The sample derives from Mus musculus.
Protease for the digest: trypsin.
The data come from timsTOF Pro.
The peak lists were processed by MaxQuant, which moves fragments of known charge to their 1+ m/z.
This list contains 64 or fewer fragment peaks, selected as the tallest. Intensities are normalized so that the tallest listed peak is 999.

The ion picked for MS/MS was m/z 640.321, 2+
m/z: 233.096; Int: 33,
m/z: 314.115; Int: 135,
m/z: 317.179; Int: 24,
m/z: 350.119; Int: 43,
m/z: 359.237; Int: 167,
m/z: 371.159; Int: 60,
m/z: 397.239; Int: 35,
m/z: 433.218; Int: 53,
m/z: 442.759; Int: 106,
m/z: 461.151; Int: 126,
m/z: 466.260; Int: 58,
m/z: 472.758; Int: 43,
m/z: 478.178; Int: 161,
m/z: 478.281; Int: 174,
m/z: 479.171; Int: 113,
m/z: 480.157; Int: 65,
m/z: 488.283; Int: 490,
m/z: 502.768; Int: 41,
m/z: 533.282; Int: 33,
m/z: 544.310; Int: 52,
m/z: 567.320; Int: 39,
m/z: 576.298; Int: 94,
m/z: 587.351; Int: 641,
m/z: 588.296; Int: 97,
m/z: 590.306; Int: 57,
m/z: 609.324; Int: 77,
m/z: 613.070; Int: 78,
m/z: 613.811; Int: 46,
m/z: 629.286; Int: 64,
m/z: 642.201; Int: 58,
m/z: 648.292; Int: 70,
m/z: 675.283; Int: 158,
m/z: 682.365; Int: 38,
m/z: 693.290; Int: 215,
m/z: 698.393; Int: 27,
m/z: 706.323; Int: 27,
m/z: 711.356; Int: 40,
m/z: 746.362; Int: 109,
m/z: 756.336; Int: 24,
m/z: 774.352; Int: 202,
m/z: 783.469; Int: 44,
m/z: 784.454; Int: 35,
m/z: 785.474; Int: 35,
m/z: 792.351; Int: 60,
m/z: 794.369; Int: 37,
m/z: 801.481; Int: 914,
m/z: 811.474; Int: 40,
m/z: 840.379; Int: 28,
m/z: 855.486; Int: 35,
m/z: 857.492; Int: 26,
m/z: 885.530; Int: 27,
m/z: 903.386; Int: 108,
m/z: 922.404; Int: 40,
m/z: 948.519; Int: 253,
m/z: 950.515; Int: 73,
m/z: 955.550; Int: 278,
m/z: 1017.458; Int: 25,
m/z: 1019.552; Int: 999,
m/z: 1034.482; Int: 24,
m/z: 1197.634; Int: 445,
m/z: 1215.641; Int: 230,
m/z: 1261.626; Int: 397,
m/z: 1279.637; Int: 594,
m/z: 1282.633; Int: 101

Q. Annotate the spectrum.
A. 1019.552 -> y8, 801.481 -> y6, 587.351 -> y5, 1279.637 -> parent, 488.283 -> y4, 955.550 -> y8-CH4SO, 948.519 -> y7, 693.290 -> b5, 774.352 -> b6-H2O, 359.237 -> y3, 675.283 -> b5-H2O, 314.115 -> b3-H2O, 461.151 -> b4-H2O, 479.171 -> b4, 903.386 -> b7-H2O, 792.351 -> b6, 783.469 -> y6-H2O, 350.119 -> internal MAM[+15.9949], 784.454 -> y6-NH3, 233.096 -> a2, 1017.458 -> b8-NH3, 1034.482 -> b8

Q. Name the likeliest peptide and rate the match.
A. EMAM[+15.9949]K[+86.0368]VELAR
Reliability: 0.90

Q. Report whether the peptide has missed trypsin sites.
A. There are none.

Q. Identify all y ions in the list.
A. y3, y4, y5, y6, y7 and y8.